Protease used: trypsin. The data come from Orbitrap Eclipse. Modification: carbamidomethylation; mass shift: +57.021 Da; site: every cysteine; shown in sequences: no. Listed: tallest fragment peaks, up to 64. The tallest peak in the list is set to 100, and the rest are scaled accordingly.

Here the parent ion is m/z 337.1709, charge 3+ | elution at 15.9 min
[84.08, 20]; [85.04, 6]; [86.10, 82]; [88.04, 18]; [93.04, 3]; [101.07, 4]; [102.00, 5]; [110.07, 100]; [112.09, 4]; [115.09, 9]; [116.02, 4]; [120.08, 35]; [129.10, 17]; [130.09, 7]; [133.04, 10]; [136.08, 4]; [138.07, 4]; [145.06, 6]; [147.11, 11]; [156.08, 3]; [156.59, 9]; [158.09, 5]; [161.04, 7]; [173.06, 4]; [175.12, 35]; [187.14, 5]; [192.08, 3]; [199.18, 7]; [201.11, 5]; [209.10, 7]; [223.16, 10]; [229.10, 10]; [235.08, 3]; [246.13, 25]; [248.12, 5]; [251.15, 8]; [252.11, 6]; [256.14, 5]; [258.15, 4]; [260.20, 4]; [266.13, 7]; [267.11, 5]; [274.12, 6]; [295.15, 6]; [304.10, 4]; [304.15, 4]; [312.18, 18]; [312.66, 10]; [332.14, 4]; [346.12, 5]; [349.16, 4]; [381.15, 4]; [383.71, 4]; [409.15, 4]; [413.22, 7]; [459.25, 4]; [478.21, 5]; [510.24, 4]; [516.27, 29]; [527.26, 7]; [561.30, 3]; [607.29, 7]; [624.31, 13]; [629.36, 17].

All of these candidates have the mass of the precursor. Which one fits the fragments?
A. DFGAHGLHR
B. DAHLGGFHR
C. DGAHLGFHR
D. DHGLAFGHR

C, peptide DGAHLGFHR. Matched b and y ion counts: 3 for A, 5 for B, 9 for C and 4 for D.

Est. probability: 99%
Peak annotations: 110.07 imm H, 86.10 imm L/I, 120.08 imm F, 175.12 y1, 516.27 y4, 88.04 a1, 312.18 y2, 629.36 y5, 223.16 int(HL-CO), 156.59 y2²⁺, 251.15 int(HL), 266.13 int(GAH), 209.10 int(AH), 145.06 a2, 295.15 y2-NH3, 256.14 y6³⁺, 158.09 y1-NH3, 459.25 y3, 381.15 b4, 173.06 b2, 383.71 y6²⁺, 112.09 imm R-NH3